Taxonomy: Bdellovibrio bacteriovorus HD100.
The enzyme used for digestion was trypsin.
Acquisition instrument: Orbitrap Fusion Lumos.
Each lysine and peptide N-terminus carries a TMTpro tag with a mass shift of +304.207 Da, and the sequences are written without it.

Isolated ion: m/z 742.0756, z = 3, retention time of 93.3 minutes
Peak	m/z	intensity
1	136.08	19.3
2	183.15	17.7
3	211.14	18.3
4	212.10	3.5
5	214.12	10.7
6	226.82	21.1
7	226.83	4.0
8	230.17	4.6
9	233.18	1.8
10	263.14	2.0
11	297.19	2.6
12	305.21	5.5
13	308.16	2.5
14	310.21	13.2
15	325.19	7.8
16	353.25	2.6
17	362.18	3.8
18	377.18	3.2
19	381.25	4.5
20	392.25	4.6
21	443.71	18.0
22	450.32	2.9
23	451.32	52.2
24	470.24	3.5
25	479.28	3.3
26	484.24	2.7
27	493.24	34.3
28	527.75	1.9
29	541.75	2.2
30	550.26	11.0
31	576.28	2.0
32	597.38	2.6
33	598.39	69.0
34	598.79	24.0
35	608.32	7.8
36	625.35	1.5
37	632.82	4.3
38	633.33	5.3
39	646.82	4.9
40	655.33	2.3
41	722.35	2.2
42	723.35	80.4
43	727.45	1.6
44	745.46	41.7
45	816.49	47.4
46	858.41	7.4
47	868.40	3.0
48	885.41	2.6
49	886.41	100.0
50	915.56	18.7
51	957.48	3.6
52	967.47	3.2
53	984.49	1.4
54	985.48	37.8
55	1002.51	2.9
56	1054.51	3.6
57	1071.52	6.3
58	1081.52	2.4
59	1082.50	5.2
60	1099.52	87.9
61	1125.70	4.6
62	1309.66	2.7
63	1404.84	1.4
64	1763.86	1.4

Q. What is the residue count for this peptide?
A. Number of residues: 14.

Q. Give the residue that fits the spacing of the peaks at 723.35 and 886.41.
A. With a residue mass of 163.06, tyrosine (Y) matches the gap of 163.06.

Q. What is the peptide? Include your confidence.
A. SSEDYVNPLVAFFK
Confidence: confident, 99%
Other possibilities: n/a

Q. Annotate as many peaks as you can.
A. 886.41 b5; 1099.52 b7; 723.35 b4; 598.39 y2; 451.32 y1; 816.49 y4; 745.46 y3; 985.48 b6; 136.08 Y immonium; 915.56 y5; 211.14 int. PL; 183.15 int. PL-CO; 310.21 int. PLV; 214.12 int. VN; 325.19 int. NPL; 608.32 b3; 858.41 a5; 1071.52 a7; 305.21 cleaved tag; 1082.50 b7-NH3; 1125.70 y7; 392.25 b1; 381.25 int. PLVA; 957.48 a6; 212.10 int. NP; 479.28 b2; 377.18 int. YVN; 967.47 b6-H2O; 868.40 b5-H2O; 1309.66 b9; 263.14 int. YV; 727.45 y3-H2O

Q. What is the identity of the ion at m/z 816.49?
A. What appears at m/z 816.49 is y4, namely the last 4 residues (AFFK), charge 1+.

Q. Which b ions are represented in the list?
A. b1, b2, b3, b4, b5, b6, b7 and b9.

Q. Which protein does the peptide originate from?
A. DUF58 domain-containing protein (Bd2796, Q6MJI1), residues 273 to 286.

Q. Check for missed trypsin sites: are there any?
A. None were missed.